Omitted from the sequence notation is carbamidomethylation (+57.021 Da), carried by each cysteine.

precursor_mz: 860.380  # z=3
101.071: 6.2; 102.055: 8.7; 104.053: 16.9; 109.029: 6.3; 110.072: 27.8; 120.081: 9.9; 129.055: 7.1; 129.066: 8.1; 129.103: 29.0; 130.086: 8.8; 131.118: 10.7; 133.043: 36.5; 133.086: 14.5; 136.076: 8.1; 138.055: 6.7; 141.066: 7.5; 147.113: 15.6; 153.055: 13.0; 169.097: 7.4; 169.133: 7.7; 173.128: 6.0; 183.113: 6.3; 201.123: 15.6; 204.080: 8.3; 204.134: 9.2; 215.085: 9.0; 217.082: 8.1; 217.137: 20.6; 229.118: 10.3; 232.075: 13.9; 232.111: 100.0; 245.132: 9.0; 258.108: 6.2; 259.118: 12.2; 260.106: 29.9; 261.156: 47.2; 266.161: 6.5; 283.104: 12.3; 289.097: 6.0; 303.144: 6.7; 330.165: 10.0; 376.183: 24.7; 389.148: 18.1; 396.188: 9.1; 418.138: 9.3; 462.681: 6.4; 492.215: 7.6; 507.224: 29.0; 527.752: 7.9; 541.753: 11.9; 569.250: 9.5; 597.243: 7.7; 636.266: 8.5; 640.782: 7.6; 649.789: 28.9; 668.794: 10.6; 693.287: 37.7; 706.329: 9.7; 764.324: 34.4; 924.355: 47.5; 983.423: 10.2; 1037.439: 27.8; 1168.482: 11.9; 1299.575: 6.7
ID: CVEAHKEEVTDLMLCAGEMDGGK [secure, 99%]
Modifications: only the fixed ones
Formula: C104H171N29O39S4
Intensity explained: 83%
Order not fixed by the main ion series: C1-V2, A4-H5, K6-E8, T10-D11
Matched peaks: {"101.071": "int(AG-CO)", "102.055": "imm E", "104.053": "imm M", "110.072": "imm H", "129.066": "int(AG)", "129.103": "y1-H2O", "130.086": "y1-NH3", "133.043": "a1", "147.113": "y1", "173.128": "int(VT-CO)", "183.113": "int(VT-H2O)", "201.123": "int(VT)", "204.080": "int(CA-CO)", "204.134": "y2", "217.082": "int(TD)", "217.137": "int(LM-CO)", "229.118": "int(VE)", "232.075": "int(CA)", "232.111": "a2", "245.132": "int(LM)", "258.108": "int(AGE)", "260.106": "b2", "261.156": "y3", "266.161": "int(HK)", "289.097": "int(CAG)", "330.165": "int(EVT)", "376.183": "y4", "389.148": "b3", "418.138": "int(CAGE)", "462.681": "y9++", "492.215": "b8++", "507.224": "y5", "541.753": "b9++", "569.250": "a5", "597.243": "b5", "636.266": "y6", "640.782": "b11-H2O++", "649.789": "b11++", "693.287": "y7", "706.329": "b12++", "764.324": "y8", "924.355": "y9", "983.423": "b8", "1037.439": "y10", "1168.482": "y11"}

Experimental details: Biological source: Rattus norvegicus. Experimental condition: method: nanoLC-MS/MS, data-dependent acquisition, label-free. The peptides result from digestion with trypsin.